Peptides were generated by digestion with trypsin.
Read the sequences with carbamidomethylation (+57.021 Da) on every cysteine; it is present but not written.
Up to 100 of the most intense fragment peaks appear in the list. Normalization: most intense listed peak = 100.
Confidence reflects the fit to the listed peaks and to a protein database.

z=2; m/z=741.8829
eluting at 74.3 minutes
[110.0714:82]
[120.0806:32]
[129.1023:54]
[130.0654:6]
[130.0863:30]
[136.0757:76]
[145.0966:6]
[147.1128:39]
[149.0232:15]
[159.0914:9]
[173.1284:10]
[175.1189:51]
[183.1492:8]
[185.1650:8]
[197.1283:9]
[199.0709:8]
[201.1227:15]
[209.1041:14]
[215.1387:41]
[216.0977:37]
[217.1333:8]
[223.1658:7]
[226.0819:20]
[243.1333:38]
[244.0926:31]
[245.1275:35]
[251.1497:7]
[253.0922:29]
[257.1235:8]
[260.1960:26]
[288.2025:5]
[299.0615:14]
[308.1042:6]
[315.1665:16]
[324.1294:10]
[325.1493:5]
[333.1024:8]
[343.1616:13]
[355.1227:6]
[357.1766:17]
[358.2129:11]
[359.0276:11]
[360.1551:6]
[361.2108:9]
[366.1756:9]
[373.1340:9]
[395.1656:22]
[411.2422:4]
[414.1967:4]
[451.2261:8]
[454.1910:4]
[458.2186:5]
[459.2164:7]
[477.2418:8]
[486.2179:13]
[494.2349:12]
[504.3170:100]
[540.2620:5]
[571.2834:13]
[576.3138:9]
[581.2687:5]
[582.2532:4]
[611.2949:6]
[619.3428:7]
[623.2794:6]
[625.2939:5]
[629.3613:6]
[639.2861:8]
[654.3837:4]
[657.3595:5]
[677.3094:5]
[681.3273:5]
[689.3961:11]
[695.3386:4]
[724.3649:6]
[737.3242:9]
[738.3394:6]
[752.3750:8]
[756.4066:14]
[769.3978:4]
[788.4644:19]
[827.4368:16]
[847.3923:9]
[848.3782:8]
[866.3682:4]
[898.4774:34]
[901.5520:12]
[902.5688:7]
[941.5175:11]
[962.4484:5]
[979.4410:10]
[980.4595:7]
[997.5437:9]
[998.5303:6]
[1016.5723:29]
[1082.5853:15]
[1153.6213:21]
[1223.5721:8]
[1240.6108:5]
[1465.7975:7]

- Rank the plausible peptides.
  {"IENEVAAHDPFIK": "99%"}

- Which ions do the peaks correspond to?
    147.1128 y1 +K
  260.1960 y2 +I
  504.3170 y4 +PF
  619.3428 y5 +D
  756.4066 y6 +H
  827.4368 y7 +A
  898.4774 y8 +A
  997.5437 y9 +V
  243.1333 b2 +IE
  357.1766 b3 +N
  486.2179 b4 +E
  979.4410 b9
  1223.5721 b11 +PF
  129.1023 y1-18
  130.0863 y1-17
  847.3923 b8-17
  215.1387 a2
  324.1294 int(AHD)
  325.1493 int(NEV-18)
  343.1616 int(NEV)
  355.1227 int(ENE-18)
  358.2129 int(PFI)
  360.1551 int(DPF)
  373.1340 int(ENE)
  395.1656 int(AAHD)
  414.1967 int(NEVA)
  110.0714 immonium H
  120.0806 immonium F